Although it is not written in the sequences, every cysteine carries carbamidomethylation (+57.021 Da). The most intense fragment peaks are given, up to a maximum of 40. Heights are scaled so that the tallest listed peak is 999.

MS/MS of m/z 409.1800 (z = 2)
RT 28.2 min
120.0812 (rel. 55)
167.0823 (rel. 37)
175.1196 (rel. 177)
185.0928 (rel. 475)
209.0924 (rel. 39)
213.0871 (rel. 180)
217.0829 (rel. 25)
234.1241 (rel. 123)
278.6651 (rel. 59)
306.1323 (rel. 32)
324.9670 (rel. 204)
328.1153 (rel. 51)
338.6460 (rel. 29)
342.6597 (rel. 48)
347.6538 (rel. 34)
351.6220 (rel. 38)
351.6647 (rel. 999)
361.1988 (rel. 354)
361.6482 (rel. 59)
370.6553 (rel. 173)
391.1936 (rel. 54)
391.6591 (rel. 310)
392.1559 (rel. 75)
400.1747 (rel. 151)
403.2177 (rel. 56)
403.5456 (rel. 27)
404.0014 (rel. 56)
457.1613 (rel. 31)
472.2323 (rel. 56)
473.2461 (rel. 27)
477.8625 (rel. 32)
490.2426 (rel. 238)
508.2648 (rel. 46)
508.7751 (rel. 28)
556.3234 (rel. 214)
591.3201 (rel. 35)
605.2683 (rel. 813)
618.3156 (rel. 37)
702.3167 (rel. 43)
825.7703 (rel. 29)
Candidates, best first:
1. DPDEWR (prob. 98%)
Mods: none
Molecular formula: C35H48N10O13
Theoretical neutral mass: 816.3402 Da
Intensity explained: 65%
Backbone bonds with an ion: 5 of 5
Species: Homo sapiens
Precursor neutral mass: 816.345 Da
Order not fixed by the main ion series: none
Assigned peaks:
m/z 175.12: y1
m/z 185.09: a2
m/z 213.09: b2
m/z 328.12: b3
m/z 342.66: y5-18^2
m/z 351.66: y5^2
m/z 361.20: y2
m/z 400.17: prec-18^2
m/z 457.16: b4
m/z 472.23: y3-18
m/z 490.24: y3
m/z 605.27: y4
m/z 702.32: y5

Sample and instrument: Biological source: Homo sapiens. Proteins were proteolysed with trypsin. MS2 fragmentation method: HCD.